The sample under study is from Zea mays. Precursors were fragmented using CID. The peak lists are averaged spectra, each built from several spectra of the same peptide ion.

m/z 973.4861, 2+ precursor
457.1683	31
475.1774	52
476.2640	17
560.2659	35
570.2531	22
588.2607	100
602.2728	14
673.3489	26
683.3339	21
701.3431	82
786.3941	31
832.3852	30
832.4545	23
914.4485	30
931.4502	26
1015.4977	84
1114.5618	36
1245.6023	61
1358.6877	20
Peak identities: 457.1683 b4-H2O, 475.1774 b4, 476.2640 y4, 560.2659 a5, 570.2531 b5-H2O, 588.2607 b5, 673.3489 a6, 683.3339 b6-H2O, 701.3431 b6, 786.3941 y6, 832.3852 b7, 914.4485 y7, 931.4502 b8, 1015.4977 y8, 1114.5618 y9, 1245.6023 y10, 1358.6877 y11
Peptide call: EVMDLIMVTQYFDTIK (confidence 99%)
Molecular formula: C88H140N18O27S2; Backbone bonds with an ion: 8 of 15